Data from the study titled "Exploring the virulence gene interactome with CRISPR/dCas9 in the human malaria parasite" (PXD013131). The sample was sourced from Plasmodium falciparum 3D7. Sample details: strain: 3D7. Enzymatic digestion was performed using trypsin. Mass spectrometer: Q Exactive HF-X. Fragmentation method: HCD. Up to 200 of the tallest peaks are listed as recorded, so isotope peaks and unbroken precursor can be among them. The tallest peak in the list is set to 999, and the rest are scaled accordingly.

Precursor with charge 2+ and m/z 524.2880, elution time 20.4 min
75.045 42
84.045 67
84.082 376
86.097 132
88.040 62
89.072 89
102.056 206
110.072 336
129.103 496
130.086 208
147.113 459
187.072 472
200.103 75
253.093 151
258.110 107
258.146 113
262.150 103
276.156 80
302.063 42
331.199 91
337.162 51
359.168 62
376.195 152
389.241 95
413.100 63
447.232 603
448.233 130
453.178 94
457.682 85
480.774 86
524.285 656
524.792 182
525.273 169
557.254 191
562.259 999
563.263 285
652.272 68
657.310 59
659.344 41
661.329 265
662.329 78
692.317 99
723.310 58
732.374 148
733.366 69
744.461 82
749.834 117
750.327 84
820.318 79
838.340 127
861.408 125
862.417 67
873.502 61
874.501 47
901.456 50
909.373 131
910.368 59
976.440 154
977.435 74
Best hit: SSENKILEK
How sure: 99%
Competing matches: none
Modifications: none; Precursor mass error: +0.6 ppm; Cleavages seen: 6 of 8; Protein: Merozoite surface protein 1 (MSP1, Q8I0U8); Location: 608-616; Protein's organism: Plasmodium falciparum; Measured neutral mass: 1046.561 Da; Order not shown by the fragments: N4-I6
Peaks accounted for: y1 +K = 147.113, y2 +E = 276.156, y3 +L = 389.241, y6 +NKI = 744.461, y7 +E = 873.502, y8 2+ +S = 480.774, b6 = 659.344, b8 +LE = 901.456, y1-H2O = 129.103, y1-NH3 = 130.086, y2-H2O = 258.146, prec 2+ = 524.285, imm(E-H2O) = 84.045, imm(K-NH3) = 84.082, imm(L/I) = 86.097, imm(E) = 102.056, prec 2+ M+1 = 524.792, y7 M+1 = 874.501